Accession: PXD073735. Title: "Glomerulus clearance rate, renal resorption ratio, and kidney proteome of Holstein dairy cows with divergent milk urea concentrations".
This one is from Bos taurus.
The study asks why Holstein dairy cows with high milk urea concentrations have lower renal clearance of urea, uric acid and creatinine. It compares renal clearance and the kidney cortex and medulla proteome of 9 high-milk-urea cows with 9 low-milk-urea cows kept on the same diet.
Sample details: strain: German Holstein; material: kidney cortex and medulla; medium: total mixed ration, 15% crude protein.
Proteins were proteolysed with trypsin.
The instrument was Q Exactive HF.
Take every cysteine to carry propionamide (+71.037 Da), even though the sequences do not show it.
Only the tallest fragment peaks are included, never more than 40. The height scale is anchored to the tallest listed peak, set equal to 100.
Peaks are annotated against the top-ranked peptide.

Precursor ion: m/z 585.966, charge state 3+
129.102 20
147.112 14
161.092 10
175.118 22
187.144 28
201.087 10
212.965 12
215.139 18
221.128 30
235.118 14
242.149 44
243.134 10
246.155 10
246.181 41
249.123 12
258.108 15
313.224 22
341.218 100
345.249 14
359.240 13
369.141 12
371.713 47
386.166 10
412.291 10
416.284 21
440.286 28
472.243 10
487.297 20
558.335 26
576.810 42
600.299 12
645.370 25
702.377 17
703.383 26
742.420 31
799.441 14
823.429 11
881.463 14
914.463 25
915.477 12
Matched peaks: 175.118 is y1, 187.144 is a2, 215.139 is b2, 246.155 is y2, 359.240 is y3, 371.713 is y7++, 386.166 is internal-QEQ, 472.243 is b4, 487.297 is y4, 558.335 is y5, 600.299 is b5, 645.370 is y6, 742.420 is y7, 799.441 is y8, 914.463 is y9
Interpretation: TLQEQLEN[+0.9840]GPSAQLAR
P(correct): 99%
Chemical formula: C73H122N22O28
Monoisotopic mass: 1754.8799 Da
Share of listed intensity explained: 36%
Bonds covered: 12 of 15
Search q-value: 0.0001
From protein: Ribosome binding protein 1 (RRBP1, F1MDC1)
Species: Bos taurus
Measured neutral mass: 1754.876 Da